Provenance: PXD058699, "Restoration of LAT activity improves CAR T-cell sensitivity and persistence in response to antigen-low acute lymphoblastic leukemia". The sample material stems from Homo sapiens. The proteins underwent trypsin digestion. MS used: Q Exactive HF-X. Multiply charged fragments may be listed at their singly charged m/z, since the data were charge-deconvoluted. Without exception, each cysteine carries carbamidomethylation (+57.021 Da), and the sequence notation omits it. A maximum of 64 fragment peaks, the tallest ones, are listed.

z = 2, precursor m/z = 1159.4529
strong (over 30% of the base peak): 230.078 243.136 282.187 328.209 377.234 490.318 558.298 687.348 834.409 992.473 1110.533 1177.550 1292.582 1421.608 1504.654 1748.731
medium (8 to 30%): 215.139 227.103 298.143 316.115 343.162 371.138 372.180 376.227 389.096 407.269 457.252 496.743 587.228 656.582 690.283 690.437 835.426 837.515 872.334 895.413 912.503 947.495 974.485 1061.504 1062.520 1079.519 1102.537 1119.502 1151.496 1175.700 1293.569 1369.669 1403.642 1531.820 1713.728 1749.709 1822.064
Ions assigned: {"1504.654": "y12-H3PO4+", "230.078": "b2+", "687.348": "y5+", "834.409": "y6+", "1292.582": "y10+", "1748.731": "y14-H3PO4+", "558.298": "y4+", "243.136": "internal LE", "1177.550": "y9+", "328.209": "y2+", "1421.608": "y11+", "947.495": "y7+", "1062.520": "y8+", "343.162": "b3+", "215.139": "internal LE-CO", "457.252": "y3+", "587.228": "b5+"}
Best hit: DNLEDET(ph)EDDDLFETEFR(+6), secure
Modified residues: phosphorylation on T7 and a heavy SILAC label on R18; Formula: C87[13C]6H135N22O45P; Calculated monoisotopic mass: 2316.8891 Da; Mass error: +0.9 ppm; Cleavages seen: 13 of 17; Species: Homo sapiens; Precursor neutral mass: 2316.891 Da; Order taken from the database: D1-N2, E4-D5, E6-T7, F17-R18